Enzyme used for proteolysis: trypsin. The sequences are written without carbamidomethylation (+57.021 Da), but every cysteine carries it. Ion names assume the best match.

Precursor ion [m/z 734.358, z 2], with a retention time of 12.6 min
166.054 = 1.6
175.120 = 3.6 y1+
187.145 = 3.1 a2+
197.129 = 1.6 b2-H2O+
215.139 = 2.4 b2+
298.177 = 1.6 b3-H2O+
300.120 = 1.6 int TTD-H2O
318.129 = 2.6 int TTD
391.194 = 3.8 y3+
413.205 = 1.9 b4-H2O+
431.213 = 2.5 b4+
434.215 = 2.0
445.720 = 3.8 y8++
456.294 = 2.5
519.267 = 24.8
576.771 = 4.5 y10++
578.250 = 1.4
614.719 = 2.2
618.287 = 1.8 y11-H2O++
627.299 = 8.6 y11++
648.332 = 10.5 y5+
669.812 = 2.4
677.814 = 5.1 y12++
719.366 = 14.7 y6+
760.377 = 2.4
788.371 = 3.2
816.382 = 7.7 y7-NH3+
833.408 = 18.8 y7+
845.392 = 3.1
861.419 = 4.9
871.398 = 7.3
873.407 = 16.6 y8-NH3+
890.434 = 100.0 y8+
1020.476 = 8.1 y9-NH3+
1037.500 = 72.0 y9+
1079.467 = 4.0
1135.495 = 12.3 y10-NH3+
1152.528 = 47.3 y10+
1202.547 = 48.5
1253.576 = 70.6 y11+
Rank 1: LTTDFGNAEKTDR
Confidence: almost certain
Not ruled out: n/a
Elemental formula: C61H98N18O24 | Neutral mass: 1466.701 Da
Likely interfering peptide: NYRPQETPTDVM[Oxidation] (2+), giving y1+ 166.054, b3+ 434.215, y5+ 578.250, b6+ 788.371, b10+ 1202.547